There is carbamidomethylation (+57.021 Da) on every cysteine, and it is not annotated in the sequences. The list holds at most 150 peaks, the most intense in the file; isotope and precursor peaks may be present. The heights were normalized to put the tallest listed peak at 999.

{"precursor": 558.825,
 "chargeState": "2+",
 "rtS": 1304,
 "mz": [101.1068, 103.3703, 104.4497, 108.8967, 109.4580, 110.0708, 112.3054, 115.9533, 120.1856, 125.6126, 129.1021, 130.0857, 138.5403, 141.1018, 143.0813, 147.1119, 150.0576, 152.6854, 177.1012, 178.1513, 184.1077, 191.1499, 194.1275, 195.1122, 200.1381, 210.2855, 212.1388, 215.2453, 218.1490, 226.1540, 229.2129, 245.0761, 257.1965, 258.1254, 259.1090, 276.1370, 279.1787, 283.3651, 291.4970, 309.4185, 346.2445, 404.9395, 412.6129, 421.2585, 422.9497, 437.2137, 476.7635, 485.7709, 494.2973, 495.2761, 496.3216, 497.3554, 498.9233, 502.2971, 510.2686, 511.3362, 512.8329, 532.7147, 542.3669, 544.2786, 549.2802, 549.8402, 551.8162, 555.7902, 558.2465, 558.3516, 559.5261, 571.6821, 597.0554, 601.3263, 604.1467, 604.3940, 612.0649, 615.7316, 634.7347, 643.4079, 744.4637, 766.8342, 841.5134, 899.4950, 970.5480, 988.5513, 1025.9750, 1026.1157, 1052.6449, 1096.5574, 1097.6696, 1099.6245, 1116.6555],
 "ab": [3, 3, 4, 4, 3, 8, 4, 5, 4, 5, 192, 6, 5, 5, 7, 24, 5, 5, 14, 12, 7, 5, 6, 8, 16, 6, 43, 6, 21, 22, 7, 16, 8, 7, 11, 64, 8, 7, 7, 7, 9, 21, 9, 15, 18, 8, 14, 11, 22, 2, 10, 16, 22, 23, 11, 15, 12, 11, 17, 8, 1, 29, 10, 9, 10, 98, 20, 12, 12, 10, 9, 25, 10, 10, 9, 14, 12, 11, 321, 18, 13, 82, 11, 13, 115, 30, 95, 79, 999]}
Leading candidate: KM(ox)PTTPVKAK
P(correct): 99%
Modifications: oxidation on M2
Theoretical neutral mass: 1115.6373 Da
Bonds covered: 8 of 9
Protein match: TBC1 domain family member 22A (TBC1D22A, Q8WUA7)
Protein's organism: Homo sapiens
Measured neutral mass: 1115.635 Da
Peak annotations:
y8: 841.51
y1-H2O: 129.10
y9: 988.55
b2: 276.14
b2-CH4SO: 212.14
y1: 147.11
y2: 218.15
b8: 899.50
y5: 542.37
y2-H2O: 200.14
y8^2+: 421.26
b9-H2O^2+: 476.76
y6: 643.41
b9: 970.55
y7: 744.46
b9^2+: 485.77
b2-NH3: 259.11
y3: 346.24
b2-H2O: 258.13
y1-NH3: 130.09
a1: 101.11

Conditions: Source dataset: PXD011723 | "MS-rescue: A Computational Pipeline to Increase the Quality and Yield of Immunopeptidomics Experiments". The analysed material came from Homo sapiens. The peptides were analyzed without enzymatic digestion. Spectra were acquired on Orbitrap Fusion Lumos.